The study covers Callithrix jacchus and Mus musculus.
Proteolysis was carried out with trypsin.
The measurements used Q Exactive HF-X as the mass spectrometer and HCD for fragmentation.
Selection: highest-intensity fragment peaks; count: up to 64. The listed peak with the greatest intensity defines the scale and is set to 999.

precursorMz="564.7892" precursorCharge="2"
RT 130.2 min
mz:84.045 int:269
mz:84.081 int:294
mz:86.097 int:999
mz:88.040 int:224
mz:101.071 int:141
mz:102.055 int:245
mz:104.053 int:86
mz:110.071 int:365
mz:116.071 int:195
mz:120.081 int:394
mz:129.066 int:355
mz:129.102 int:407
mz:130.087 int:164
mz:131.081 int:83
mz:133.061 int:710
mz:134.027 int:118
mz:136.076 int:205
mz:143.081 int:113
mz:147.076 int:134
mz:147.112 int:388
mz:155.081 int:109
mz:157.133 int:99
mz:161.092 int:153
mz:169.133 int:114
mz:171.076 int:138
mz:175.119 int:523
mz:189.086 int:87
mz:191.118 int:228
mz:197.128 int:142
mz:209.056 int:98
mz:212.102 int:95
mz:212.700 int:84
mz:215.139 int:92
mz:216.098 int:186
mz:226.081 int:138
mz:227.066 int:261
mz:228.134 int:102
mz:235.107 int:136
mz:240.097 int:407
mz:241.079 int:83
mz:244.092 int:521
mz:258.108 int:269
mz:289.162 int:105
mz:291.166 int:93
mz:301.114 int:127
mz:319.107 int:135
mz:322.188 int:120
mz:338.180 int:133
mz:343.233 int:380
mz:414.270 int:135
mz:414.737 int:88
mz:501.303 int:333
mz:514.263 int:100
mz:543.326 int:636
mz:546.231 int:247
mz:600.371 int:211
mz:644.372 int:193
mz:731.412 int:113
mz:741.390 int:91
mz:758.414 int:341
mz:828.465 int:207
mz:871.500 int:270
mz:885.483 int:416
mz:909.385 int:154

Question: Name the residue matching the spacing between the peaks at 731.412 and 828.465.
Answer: The residue mass of proline (P) is 97.053, which matches the gap of 97.053.

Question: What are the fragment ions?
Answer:
immonium Q-NH3 84.045
immonium K-NH3 84.081
a1 88.040
immonium Q 101.071
immonium M 104.053
y1-H2O 129.102
y1-NH3 130.087
y1 147.112
a2 216.098
b2-H2O 226.081
b2-NH3 227.066
b2 244.092
b3 301.114
y3 343.233
y4 414.270
y8^2+ 414.737
y5 501.303
y6 600.371
y7 731.412
y8 828.465
y9 885.483

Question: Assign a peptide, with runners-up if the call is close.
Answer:
1. DQGPMVSAPVK - secure, 99%

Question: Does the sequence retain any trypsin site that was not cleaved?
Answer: Zero.

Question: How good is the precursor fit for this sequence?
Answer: A theoretical m/z of 564.7895 puts the error at -0.6 ppm.

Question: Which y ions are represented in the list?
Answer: y1, y3, y4, y5, y6, y7, y8 and y9.

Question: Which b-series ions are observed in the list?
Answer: b2 and b3.